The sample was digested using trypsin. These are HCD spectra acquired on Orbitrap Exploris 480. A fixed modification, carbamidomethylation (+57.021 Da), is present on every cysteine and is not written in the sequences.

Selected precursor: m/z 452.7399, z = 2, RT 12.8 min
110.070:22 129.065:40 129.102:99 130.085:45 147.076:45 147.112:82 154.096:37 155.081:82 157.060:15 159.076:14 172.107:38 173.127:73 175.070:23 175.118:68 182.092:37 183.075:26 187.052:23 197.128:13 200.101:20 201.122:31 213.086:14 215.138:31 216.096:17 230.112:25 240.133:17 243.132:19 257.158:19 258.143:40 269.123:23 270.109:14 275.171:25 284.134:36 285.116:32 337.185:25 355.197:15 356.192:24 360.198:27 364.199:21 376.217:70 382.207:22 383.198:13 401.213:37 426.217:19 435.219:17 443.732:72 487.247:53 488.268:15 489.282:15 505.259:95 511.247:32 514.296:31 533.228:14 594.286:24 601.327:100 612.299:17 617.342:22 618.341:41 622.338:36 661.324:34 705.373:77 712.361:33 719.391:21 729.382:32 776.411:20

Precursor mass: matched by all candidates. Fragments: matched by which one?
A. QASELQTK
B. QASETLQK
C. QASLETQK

C
b and y ions matched in the spectrum: 6 for A, 6 for B and 8 for C.

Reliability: fairly high
Peak labels:
y1-H2O	129.102
y1-NH3	130.085
y1	147.112
AS internal	159.076
a2	172.107
SL-CO internal	173.127
b2-H2O	182.092
b2-NH3	183.075
b2	200.101
SL internal	201.122
LE-CO internal	215.138
TQ internal	230.112
LE internal	243.132
y2-H2O	257.158
y2-NH3	258.143
b3-H2O	269.123
b3-NH3	270.109
y2	275.171
y3	376.217
b4-H2O	382.207
prec-H2O++	443.732
y4-H2O	487.247
y4	505.259
b5-H2O	511.247
b6-H2O	612.299
y5	618.341
y6	705.373
y7	776.411